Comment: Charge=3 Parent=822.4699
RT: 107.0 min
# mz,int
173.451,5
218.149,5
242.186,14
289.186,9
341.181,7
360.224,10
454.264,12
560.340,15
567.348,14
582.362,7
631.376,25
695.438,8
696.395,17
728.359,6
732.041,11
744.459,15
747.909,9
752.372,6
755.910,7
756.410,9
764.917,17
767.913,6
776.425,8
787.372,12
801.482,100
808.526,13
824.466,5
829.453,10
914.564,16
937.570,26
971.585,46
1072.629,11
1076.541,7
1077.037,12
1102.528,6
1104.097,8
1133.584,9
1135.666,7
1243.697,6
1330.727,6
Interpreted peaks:
218.149 y2
289.186 y3
360.224 y4
560.340 y6
631.376 y7
744.459 y8
801.482 y9
914.564 y10
971.585 y11
1072.629 y12
1243.697 y14
1330.727 y15
764.917 y17^2
242.186 b2
582.362 b6
695.438 b7
808.526 b8
937.570 b9
1135.666 b11
747.909 b15^2
776.425 b16^2
755.910 y17-18^2
756.410 y17-17^2
1104.097 y24-17^2
767.913 b16-17^2
341.181 int(PGSV)
454.264 int(PGSVI)
567.348 int(PGSVII)
Ranking:
* LKPGSVIIEPTSGNTGIGLASIAAAK [99%]
Mods: none | Molecular formula: C109H189N29O35 | Calculated monoisotopic mass: 2464.3901 Da | Precursor mass error: -0.9 ppm | Explained intensity: 81% | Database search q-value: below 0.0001 | Precursor neutral mass: 2464.388 Da

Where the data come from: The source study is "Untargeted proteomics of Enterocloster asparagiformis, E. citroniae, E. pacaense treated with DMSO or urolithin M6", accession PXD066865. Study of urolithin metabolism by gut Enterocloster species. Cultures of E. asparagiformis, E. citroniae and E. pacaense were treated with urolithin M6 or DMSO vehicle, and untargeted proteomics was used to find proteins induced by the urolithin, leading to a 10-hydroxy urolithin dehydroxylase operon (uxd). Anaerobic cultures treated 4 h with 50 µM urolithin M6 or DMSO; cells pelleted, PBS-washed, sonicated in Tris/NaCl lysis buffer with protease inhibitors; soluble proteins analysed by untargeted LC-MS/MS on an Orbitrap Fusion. Sample details: material: cell lysate; treatment: vehicle (DMSO); time: 4 h. The proteins had been digested by trypsin. The instrument in this experiment was Orbitrap Fusion.